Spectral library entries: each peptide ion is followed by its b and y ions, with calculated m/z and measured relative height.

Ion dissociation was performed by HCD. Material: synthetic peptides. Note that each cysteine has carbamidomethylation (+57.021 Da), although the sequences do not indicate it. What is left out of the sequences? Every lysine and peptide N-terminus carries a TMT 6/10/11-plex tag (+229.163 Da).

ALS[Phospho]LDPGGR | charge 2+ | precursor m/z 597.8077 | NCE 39
(175.1190 50) [y1] (301.2073 100) [b1]
(386.2146 999) [y4] (414.2914 50) [b2]
(809.4008 10) [b5]

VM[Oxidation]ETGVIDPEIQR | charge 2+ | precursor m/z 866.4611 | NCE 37
(175.1190 90) [y1] (303.1775 20) [y2]
(329.2386 110) [b1] (416.2616 90) [y3]
(476.2740 10) [b2] (605.3166 10) [b3]
(642.3569 999) [y5] (757.3839 10) [y6]
(763.3857 20) [b5] (862.4542 30) [b6]
(975.5382 10) [b7] (1026.5579 290) [y9]
(1090.5652 60) [b8] (1127.6055 20) [y10]
(1256.6481 10) [y11]

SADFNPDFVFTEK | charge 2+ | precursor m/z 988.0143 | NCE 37
(317.2022 200) [b1] (376.2757 370) [y1]
(388.2393 130) [b2] (503.2663 999) [b3]
(505.3183 170) [y2] (606.3660 270) [y3]
(650.3347 250) [b4] (753.4344 320) [y4]
(764.3776 519) [b5] (852.5028 110) [y5]
(861.4304 50) [b6] (976.4573 300) [b7]
(999.5712 170) [y6] (1114.5981 30) [y7]
(1123.5258 130) [b8] (1211.6510 190) [y8]
(1222.5941 70) [b9] (1325.6938 30) [y9]
(1369.6626 20) [b10] (1472.7623 30) [y10]

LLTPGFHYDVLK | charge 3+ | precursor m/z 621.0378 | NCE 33
(343.2543 70) [b1] (376.2757 400) [y1]
(456.3383 80) [b2] (489.3598 569) [y2]
(498.2974 999) [b7++] (502.2923 410) [y6++]
(557.3860 270) [b3] (575.8265 30) [y7++]
(579.8291 210) [b8++] (588.4282 360) [y3]
(637.3425 749) [b9++] (652.8636 120) [y9++]
(686.8768 220) [b10++] (703.4551 589) [y4]
(711.4603 210) [b5] (743.4188 40) [b11++]
(759.9295 10) [y11++] (858.5287 500) [b6]
(866.5185 440) [y5] (995.5876 20) [b7]
(1003.5774 20) [y6]

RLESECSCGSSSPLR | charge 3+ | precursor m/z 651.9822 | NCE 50
(175.1190 999) [y1] (193.1315 30) [y3++]
(193.6393 230) [b1++] (250.1813 20) [b2++]
(280.1635 30) [y5++] (288.2030 70) [y2]
(314.7026 180) [b3++] (358.2186 170) [b4++]
(385.2558 210) [y3] (386.2713 230) [b1]
(422.7399 210) [b5++] (472.2878 130) [y4]
(499.3554 30) [b2] (502.7552 70) [b6++]
(546.2713 60) [b7++] (559.3198 110) [y5]
(628.3979 70) [b3] (646.3519 80) [y6]
(703.3734 190) [y7] (715.4300 40) [b4]
(844.4726 90) [b5] (863.4040 50) [y8]
(950.4360 20) [y9]

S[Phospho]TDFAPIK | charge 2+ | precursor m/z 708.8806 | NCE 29
(376.2757 819) [y1] (397.1686 230) [b1]
(489.3598 70) [y2] (586.4125 999) [y3]
(613.2432 460) [b3] (657.4497 290) [y4]
(760.3116 160) [b4] (804.5181 549) [y5]
(831.3487 250) [b5] (919.5450 70) [y6]
(1020.5927 200) [y7] (1041.4856 70) [b7]

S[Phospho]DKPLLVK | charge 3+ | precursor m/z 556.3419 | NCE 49
(376.2757 999) [y1] (397.1686 90) [b1]
(435.2303 40) [b3++] (475.3441 500) [y2]
(512.1955 100) [b2] (578.4151 210) [y6++]
(588.4282 330) [y3] (701.5123 100) [y4]
(798.5651 370) [y5]

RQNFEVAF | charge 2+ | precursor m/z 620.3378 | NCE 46
(166.0863 776) [y1] (237.1234 145) [y2]
(336.1918 39) [y3] (386.2713 263) [b1]
(388.2242 210) [b4++] (452.7455 999) [b5++]
(502.2798 39) [b6++] (514.3299 92) [b2]
(537.7983 13) [b7++] (628.3728 276) [b3]
(775.4412 197) [b4] (904.4838 447) [b5]
(1003.5522 26) [b6]